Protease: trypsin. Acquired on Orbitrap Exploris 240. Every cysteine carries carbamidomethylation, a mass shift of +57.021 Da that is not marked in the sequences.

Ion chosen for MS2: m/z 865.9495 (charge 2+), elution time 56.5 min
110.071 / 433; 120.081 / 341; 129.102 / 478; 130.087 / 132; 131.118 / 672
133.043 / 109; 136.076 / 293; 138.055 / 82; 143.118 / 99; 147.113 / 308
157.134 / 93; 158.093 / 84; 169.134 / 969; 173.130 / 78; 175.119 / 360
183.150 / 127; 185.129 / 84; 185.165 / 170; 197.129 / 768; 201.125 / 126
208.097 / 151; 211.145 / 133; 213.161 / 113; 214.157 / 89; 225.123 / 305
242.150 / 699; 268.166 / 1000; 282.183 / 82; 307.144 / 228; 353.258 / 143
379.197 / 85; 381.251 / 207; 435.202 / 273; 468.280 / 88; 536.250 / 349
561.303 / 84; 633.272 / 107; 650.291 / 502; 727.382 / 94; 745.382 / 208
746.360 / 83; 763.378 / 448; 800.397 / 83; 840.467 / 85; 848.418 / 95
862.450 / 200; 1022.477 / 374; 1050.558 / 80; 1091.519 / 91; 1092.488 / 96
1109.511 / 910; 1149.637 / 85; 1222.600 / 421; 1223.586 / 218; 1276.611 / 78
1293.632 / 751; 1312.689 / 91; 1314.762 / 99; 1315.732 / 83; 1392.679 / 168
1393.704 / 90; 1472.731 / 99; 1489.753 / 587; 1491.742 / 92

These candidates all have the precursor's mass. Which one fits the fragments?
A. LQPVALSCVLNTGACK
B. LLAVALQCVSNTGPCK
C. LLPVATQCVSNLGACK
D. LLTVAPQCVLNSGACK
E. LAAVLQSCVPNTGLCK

Best fit: A
Count of matched b and y ions: 14 for A, 2 for B, 4 for C, 4 for D and 3 for E.

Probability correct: 99%
Peaks accounted for: {"y1": 147.11, "y2": 307.14, "y4": 435.20, "y5": 536.25, "y6": 650.29, "y7": 763.38, "y8": 862.45, "y9": 1022.48, "y10": 1109.51, "y11": 1222.60, "y12": 1293.63, "y14": 1489.75, "y14(2+)": 745.38, "b2": 242.15, "y1-18": 129.10, "y1-17": 130.09, "y6-17": 633.27, "y10-17": 1092.49, "y12-17": 1276.61, "y14-17": 1472.73, "y15-18(2+)": 800.40, "b2-17": 225.12, "a2": 214.16, "int(AL-28)": 157.13, "int(PV-28)": 169.13, "int(LS-28)": 173.13, "int(AL)": 185.13, "int(VL-28)": 185.17, "int(PV)": 197.13, "int(LS)": 201.13, "int(VL)": 213.16, "int(PVA)": 268.17, "int(PVAL)": 381.25, "int(PVALS)": 468.28, "immonium C(cam)": 133.04}